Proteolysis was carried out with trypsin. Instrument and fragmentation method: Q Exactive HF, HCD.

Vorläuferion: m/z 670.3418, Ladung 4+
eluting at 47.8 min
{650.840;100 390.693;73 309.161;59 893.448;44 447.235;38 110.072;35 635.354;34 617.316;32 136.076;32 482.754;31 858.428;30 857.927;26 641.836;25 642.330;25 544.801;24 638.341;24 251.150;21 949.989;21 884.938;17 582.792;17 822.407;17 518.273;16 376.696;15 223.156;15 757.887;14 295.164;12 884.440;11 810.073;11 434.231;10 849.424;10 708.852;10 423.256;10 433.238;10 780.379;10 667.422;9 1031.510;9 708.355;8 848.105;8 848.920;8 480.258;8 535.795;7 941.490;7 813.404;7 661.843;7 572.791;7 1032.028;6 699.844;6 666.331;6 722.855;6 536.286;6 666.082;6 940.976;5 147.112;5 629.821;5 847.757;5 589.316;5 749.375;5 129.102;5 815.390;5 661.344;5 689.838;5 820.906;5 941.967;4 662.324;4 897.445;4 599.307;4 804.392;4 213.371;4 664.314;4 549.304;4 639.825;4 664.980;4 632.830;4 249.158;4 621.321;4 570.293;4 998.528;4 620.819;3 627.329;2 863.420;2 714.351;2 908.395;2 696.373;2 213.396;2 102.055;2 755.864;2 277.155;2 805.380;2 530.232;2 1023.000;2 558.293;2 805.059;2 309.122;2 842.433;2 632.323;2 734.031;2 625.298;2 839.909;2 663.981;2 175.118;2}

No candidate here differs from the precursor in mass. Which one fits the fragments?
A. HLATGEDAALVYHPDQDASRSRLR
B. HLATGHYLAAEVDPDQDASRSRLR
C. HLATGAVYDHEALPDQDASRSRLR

B (HLATGHYLAAEVDPDQDASRSRLR). Ion types: b and y; matched: 11 for A, 25 for B and 10 for C.

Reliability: 99%
Explained peaks:
| m/z | ion |
|---|---|
| 102.055 | imm E |
| 110.072 | imm H |
| 136.076 | imm Y |
| 175.118 | y1 |
| 223.156 | a2 |
| 249.158 | int YL-28 |
| 251.150 | b2 |
| 277.155 | int YL |
| 309.161 | b6^2+ |
| 390.693 | b7^2+ |
| 423.256 | y7^2+ |
| 434.231 | y11^3+ |
| 447.235 | b8^2+ |
| 480.258 | b5 |
| 482.754 | b9^2+ |
| 518.273 | b10^2+ |
| 535.795 | y9-18^2+ |
| 536.286 | y9-17^2+ |
| 544.801 | y9^2+ |
| 582.792 | b11^2+ |
| 589.316 | a6 |
| 599.307 | b6-18 |
| 617.316 | b6 |
| 632.323 | b12^2+ |
| 641.836 | y11-18^2+ |
| 642.330 | y11-17^2+ |
| 650.840 | y11^2+ |
| 666.082 | p-17^4+ |
| 666.331 | p-17^4+ isotope |
| 689.838 | b13^2+ |
| 699.844 | y12-17^2+ |
| 708.355 | y12^2+ |
| 708.852 | y12^2+ isotope |
| 749.375 | y13-17^2+ |
| 757.887 | y13^2+ |
| 780.379 | b7 |
| 810.073 | y22^3+ |
| 813.404 | y14-18^2+ |
| 822.407 | y14^2+ |
| 847.757 | y23^3+ |
| 848.920 | y15-18^2+ |
| 849.424 | y15-17^2+ |
| 857.927 | y15^2+ |
| 858.428 | y15^2+ isotope |
| 884.440 | y16-18^2+ |
| 884.938 | y16-17^2+ |
| 893.448 | p^3+ |
| 940.976 | y17-18^2+ |
| 949.989 | y17^2+ |
| 1023.000 | y18-17^2+ |
| 1031.510 | y18^2+ |